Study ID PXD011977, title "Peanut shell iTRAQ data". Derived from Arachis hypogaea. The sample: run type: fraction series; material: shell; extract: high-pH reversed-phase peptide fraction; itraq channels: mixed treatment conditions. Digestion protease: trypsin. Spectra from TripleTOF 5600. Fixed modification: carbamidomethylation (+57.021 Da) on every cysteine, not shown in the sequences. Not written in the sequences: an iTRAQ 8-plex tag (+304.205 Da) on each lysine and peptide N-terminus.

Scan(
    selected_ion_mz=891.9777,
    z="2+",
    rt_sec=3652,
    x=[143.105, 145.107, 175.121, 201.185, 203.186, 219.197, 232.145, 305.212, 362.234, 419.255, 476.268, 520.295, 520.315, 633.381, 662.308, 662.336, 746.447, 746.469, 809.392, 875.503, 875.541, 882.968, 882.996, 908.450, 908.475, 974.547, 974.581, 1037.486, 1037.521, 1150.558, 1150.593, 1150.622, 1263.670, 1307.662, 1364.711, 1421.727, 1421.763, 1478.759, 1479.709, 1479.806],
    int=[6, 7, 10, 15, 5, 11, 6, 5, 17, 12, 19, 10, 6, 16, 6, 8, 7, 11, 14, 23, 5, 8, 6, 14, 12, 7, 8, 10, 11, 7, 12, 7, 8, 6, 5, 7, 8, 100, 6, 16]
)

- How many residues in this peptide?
  The peptide has 14 residues.

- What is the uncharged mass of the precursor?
  A neutral mass of 1781.941 Da follows from (m/z − 1.00728) × 2.

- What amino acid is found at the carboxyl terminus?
  Residue: arginine (R).

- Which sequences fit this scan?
  GGTLLEVFGELMGR
Confidence in the match: 0.99

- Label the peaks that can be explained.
  175.12: y_1
232.15: y_2
476.27: y_4
662.34: y_6
809.39: y_7
908.48: y_8
1037.52: y_9
1150.59: y_10
1263.67: y_11
1364.71: y_12
1421.76: y_13
362.23: b_1
419.26: b_2
520.30: b_3
633.38: b_4
746.47: b_5
875.50: b_6
974.58: b_7
883.00: precursor-H2O++
305.21: intact tag

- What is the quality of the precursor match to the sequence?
  Calculation gives m/z 891.9899, hence an error of -13.7 ppm.